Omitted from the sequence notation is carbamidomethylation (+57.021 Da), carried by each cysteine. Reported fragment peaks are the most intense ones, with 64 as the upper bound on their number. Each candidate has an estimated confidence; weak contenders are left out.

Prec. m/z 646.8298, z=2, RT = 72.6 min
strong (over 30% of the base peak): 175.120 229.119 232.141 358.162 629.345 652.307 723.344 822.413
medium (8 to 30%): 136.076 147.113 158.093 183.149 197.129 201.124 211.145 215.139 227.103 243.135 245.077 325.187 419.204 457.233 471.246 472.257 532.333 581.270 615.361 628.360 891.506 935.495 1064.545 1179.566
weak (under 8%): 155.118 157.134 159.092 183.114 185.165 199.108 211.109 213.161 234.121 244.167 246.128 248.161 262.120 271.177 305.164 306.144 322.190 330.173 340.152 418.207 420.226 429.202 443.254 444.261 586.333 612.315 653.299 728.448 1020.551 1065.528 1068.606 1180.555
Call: IDELVAAYADGR [99%]
Formula: C56H89N15O20
Monoisotopic mass: 1291.6408 Da
Cleavages seen: 10 of 11
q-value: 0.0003
Protein: Phosphoacetylglucosamine mutase (pgm, A0A1C9CW41)
Protein positions: 487-498
Protein's organism: Bombyx mori
Precursor neutral mass: 1291.645 Da
Annotated peaks: y_1 = 175.120, y_2 = 232.141, y_4 = 418.207, y_5 = 581.270, y_6 = 652.307, y_7 = 723.344, y_8 = 822.413, y_9 = 935.495, y_10 = 1064.545, y_11 = 1179.566, b_2 = 229.119, b_3 = 358.162, b_4 = 471.246, y_1-NH3 = 158.093, b_2-H2O = 211.109, b_3-H2O = 340.152, a_2 = 201.124, a_4 = 443.254, int(LV-CO) = 185.165, int(LV) = 213.161, int(EL-CO) = 215.139, int(EL) = 243.135, int(DE) = 245.077, int(AAY) = 306.144, int(DELV) = 457.233, Imm-Y = 136.076

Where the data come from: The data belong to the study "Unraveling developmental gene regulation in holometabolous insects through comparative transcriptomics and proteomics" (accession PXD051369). Taxonomy: Bombyx mori. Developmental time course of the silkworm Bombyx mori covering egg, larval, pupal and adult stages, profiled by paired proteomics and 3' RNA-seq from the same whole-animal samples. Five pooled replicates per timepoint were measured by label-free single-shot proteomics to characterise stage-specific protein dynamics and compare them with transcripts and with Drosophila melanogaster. Conditions of this sample: material: whole animal; time: pupa, day 3 post-pupation; stage: pupa. Proteolysis was carried out with trypsin. The peptide ions were fragmented by HCD; the mass spectrometer was Orbitrap Exploris 480.